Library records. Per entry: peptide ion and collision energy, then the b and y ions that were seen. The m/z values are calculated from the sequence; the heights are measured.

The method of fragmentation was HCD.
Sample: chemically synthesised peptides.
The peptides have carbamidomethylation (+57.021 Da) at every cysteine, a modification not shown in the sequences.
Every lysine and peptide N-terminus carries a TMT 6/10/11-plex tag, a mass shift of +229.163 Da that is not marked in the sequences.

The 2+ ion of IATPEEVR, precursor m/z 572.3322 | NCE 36
- 175.119=9901 [y1]
- 274.187=7201 [y2]
- 343.254=4799 [b1]
- 403.230=3300 [y3]
- 414.291=4299 [b2]
- 515.339=9101 [b3]
- 629.325=3798 [y5]
- 730.373=1999 [y6]
- 741.434=6098 [b5]
- 801.410=8398 [y7]
- 870.477=9999 [b6]
- 969.545=2300 [b7]

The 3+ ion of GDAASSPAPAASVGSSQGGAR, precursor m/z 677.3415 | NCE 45
- 175.119=7201 [y1]
- 360.199=1300 [y4]
- 402.219=4499 [b2]
- 473.256=7402 [b3]
- 544.293=7299 [b4]
- 575.290=1400 [y6]
- 631.325=7499 [b5]
- 662.322=1999 [y7]
- 700.350=9999 [y16 2+]
- 718.357=7099 [b6]
- 719.343=9901 [y8]
- 815.410=1100 [b7]
- 818.411=1600 [y9]
- 886.447=5400 [b8]
- 905.444=3401 [y10]
- 976.481=2700 [y11]
- 1047.518=1999 [y12]
- 1144.571=2400 [y13]

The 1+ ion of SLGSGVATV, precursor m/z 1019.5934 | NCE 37
- 219.134=400 [y2]
- 317.202=7299 [b1]
- 430.286=3999 [b2]
- 487.308=3701 [b3]
- 574.340=3999 [b4]
- 631.361=9999 [b5]
- 730.430=5200 [b6]
- 801.467=2600 [b7]
- 902.514=700 [b8]

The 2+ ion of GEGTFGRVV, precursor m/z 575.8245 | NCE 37
- 118.086=700 [y1]
- 217.155=1600 [y2]
- 287.192=1000 [b1]
- 373.256=300 [y3]
- 416.234=2199 [b2]
- 430.277=500 [y4]
- 467.751=9999 [b7 2+]
- 473.256=1000 [b3]
- 517.285=1200 [b8 2+]
- 574.303=5400 [b4]
- 577.346=600 [y5]
- 678.393=200 [y6]
- 721.372=2199 [b5]
- 735.415=2099 [y7]
- 778.393=1600 [b6]
- 864.457=500 [y8]

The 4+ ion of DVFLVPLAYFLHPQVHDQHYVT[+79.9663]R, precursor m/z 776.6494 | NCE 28
- 175.119=400 [y1]
- 444.266=300 [b2]
- 591.334=3000 [b3]
- 704.418=9101 [b4]
- 730.328=900 [y11 2+]
- 741.072=400 [b17 3+]
- 767.704=1300 [y18 3+]
- 783.758=300 [b18 3+]
- 798.857=600 [y12 2+]
- 803.486=9999 [b5]
- 822.971=600 [b12 2+]
- 855.399=500 [y13 2+]
- 928.933=700 [y14 2+]
- 1010.465=600 [y15 2+]
- 1013.623=300 [b7]
- 1045.983=800 [y16 2+]
- 1084.660=600 [b8]
- 1151.052=1500 [y18 2+]
- 1247.724=400 [b9]

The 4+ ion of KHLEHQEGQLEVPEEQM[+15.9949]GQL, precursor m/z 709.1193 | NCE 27
- 132.102=200 [y1]
- 260.160=300 [y2]
- 317.182=300 [y3]
- 411.249=100 [b6 3+]
- 454.263=200 [b7 3+]
- 464.217=300 [y4]
- 473.270=200 [b8 3+]
- 515.956=2800 [b9 3+]
- 552.340=300 [b5 2+]
- 553.651=2099 [b10 3+]
- 592.276=200 [y5]
- 596.665=9999 [b11 3+]
- 616.369=300 [b6 2+]
- 629.688=4699 [b12 3+]
- 680.891=300 [b7 2+]
- 705.053=400 [b14 3+]
- 709.401=900 [b8 2+]
- 748.067=400 [b15 3+]
- 773.431=1200 [b9 2+]
- 790.753=500 [b16 3+]
- 829.973=500 [b10 2+]
- 839.765=200 [b17 3+]
- 894.494=2600 [b11 2+]
- 944.028=3701 [b12 2+]
- 947.414=1400 [y8]
- 1046.482=100 [y9]
- 1121.597=100 [b15 2+]

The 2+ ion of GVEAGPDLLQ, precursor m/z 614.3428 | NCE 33
- 147.076=4799 [y1]
- 260.160=1999 [y2]
- 287.192=300 [b1]
- 386.260=500 [b2]
- 515.303=1700 [b3]
- 586.340=2400 [b4]
- 643.361=3100 [b5]
- 855.441=9999 [b7]
- 968.525=4799 [b8]
- 1081.609=1999 [b9]

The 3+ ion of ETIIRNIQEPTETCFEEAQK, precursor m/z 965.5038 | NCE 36
- 359.213=2400 [b1]
- 376.276=9999 [y1]
- 421.768=600 [b5 2+]
- 460.260=1000 [b2]
- 478.790=800 [b6 2+]
- 504.334=4199 [y2]
- 535.332=600 [b7 2+]
- 573.345=2500 [b3]
- 575.371=5698 [y3]
- 599.361=2099 [b8 2+]
- 663.883=6498 [b9 2+]
- 686.429=2600 [b4]
- 704.414=4599 [y4]
- 762.933=2300 [b11 2+]
- 784.877=1000 [y11 2+]
- 827.454=3200 [b12 2+]
- 833.457=4199 [y5]
- 877.978=2199 [b13 2+]
- 957.993=3100 [b14 2+]
- 980.525=3100 [y6]
- 1069.657=700 [b7]
- 1096.049=2199 [b16 2+]
- 1140.556=2500 [y7]
- 1160.570=1800 [b17 2+]
- 1161.583=1300 [y17 2+]
- 1197.715=1400 [b8]
- 1241.603=2400 [y8]
- 1260.118=1100 [b19 2+]
- 1268.649=1400 [y19 2+]
- 1326.758=4499 [b9]
- 1471.694=800 [y10]
- 1568.746=2300 [y11]

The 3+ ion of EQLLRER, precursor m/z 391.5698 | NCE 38
- 175.119=9999 [y1]
- 230.635=400 [y3 2+]
- 287.177=700 [y4 2+]
- 304.162=3200 [y2]
- 343.719=700 [y5 2+]
- 359.213=6000 [b1]
- 407.748=3100 [y6 2+]
- 435.274=1100 [b5 2+]
- 460.263=500 [y3]
- 487.271=9501 [b2]
- 499.795=800 [b6 2+]
- 573.347=500 [y4]
- 600.355=2199 [b3]
- 686.431=200 [y5]
- 713.440=400 [b4]
- 814.489=300 [y6]

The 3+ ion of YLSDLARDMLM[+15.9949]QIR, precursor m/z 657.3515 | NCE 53
- 175.119=9101 [y1]
- 288.203=1300 [y2]
- 393.234=6699 [b1]
- 416.262=1400 [y3]
- 506.318=3100 [b2]
- 524.803=600 [b7 2+]
- 582.317=3798 [b8 2+]
- 593.350=1300 [b3]
- 647.837=800 [b9 2+]
- 704.379=200 [b10 2+]
- 708.377=9999 [b4]
- 821.461=1400 [b5]
- 892.498=700 [b6]

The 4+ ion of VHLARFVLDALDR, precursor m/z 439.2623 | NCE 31
- 175.119=5000 [y1]
- 202.119=300 [y3 2+]
- 233.652=2900 [b2 2+]
- 237.637=200 [y4 2+]
- 269.511=600 [b5 3+]
- 290.146=4599 [y2]
- 290.194=400 [b3 2+]
- 318.534=2099 [b6 3+]
- 325.713=200 [b4 2+]
- 329.239=3999 [b1]
- 351.557=2300 [b7 3+]
- 389.252=900 [b8 3+]
- 403.230=5898 [y3]
- 403.764=2300 [b5 2+]
- 427.594=3701 [b9 3+]
- 451.273=200 [b10 3+]
- 466.298=5200 [b2]
- 474.267=6601 [y4]
- 475.937=200 [y12 3+]
- 477.298=3300 [b6 2+]
- 526.832=9198 [b7 2+]
- 552.812=400 [y9 2+]
- 583.374=2199 [b8 2+]
- 588.330=4299 [y10 2+]
- 589.294=7597 [y5]
- 640.887=9999 [b9 2+]
- 644.872=3899 [y11 2+]
- 676.406=2500 [b10 2+]
- 702.378=2400 [y6]
- 801.446=300 [y7]
- 948.515=300 [y8]
- 1052.657=200 [b7]